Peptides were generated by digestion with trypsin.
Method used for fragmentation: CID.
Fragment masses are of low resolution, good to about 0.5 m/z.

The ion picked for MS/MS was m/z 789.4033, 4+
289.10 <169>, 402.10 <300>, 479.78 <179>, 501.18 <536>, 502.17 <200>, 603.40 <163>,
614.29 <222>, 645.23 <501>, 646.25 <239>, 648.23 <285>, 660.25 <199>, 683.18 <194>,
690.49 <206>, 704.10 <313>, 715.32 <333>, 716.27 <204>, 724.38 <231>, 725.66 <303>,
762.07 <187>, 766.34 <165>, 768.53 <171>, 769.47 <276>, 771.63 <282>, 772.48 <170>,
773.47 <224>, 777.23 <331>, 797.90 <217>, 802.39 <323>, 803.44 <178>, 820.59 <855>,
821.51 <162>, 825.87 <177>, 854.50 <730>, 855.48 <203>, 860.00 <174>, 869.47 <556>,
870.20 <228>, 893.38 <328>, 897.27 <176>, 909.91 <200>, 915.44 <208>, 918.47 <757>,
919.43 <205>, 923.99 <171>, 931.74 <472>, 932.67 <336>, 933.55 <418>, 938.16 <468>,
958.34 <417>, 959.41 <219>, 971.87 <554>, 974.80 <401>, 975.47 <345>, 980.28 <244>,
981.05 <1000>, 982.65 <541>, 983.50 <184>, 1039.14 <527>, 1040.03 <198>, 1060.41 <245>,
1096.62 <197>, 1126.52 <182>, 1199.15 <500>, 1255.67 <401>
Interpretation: TNFDAFPDKVAIQLN[Deamidated]DTHPSLAIPELMR
Certainty: 85%
Chemical formula: C141H220N36O44S
Theoretical neutral mass: 3153.5805 Da
Precursor error: +1.1 ppm
Share of listed intensity explained: 34%
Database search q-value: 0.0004
Measured neutral mass: 3153.584 Da
Fragment ions:
289.10 <169> y2-NH3, 402.10 <300> ?, 479.78 <179> ?, 501.18 <536> ?, 502.17 <200> ?, 603.40 <163> ?,
614.29 <222> ?, 645.23 <501> y5, 646.25 <239> y5 13C, 648.23 <285> ?, 660.25 <199> b12^2, 683.18 <194> ?,
690.49 <206> ?, 704.10 <313> ?, 715.32 <333> ?, 716.27 <204> ?, 724.38 <231> b13^2, 725.66 <303> ?,
762.07 <187> ?, 766.34 <165> ?, 768.53 <171> ?, 769.47 <276> ?, 771.63 <282> ?, 772.48 <170> ?,
773.47 <224> ?, 777.23 <331> ?, 797.90 <217> y14^2, 802.39 <323> ?, 803.44 <178> ?, 820.59 <855> y22^3,
821.51 <162> ?, 825.87 <177> ?, 854.50 <730> y15^2, 855.48 <203> ?, 860.00 <174> ?, 869.47 <556> y23^3,
870.20 <228> ?, 893.38 <328> y24^3, 897.27 <176> ?, 909.91 <200> ?, 915.44 <208> ?, 918.47 <757> y16^2,
919.43 <205> ?, 923.99 <171> ?, 931.74 <472> y25^3, 932.67 <336> ?, 933.55 <418> ?, 938.16 <468> ?,
958.34 <417> ?, 959.41 <219> ?, 971.87 <554> ?, 974.80 <401> ?, 975.47 <345> y17^2, 980.28 <244> ?,
981.05 <1000> ?, 982.65 <541> ?, 983.50 <184> ?, 1039.14 <527> ?, 1040.03 <198> ?, 1060.41 <245> y19^2,
1096.62 <197> ?, 1126.52 <182> y10, 1199.15 <500> b22^2, 1255.67 <401> b23^2